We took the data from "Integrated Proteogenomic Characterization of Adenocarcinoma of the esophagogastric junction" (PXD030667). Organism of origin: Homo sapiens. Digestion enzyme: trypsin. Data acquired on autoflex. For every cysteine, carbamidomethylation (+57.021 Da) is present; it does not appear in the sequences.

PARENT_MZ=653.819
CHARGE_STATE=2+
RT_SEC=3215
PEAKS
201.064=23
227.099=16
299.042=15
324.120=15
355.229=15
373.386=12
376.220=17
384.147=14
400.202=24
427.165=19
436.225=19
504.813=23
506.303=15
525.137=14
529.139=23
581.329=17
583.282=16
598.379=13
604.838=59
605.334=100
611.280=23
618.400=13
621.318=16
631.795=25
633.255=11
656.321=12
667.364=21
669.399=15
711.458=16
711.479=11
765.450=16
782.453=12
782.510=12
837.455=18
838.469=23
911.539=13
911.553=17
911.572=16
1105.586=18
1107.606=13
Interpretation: MS(ph)PEALILQPK - secure
Modifications: phosphorylation on S2
Chemical formula: C55H96N13O19PS
Calculated monoisotopic mass: 1305.6404 Da
Cleavages seen: 4 of 10
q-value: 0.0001
Peak identities: 299.042 -> b2+, 427.165 -> b4-H3PO4+, 504.813 -> y9++, 525.137 -> b4+, 604.838 -> precursor-H3PO4++, 611.280 -> b6-H3PO4+, 711.479 -> y6+, 782.510 -> y7+, 837.455 -> b8-H3PO4+, 911.553 -> y8+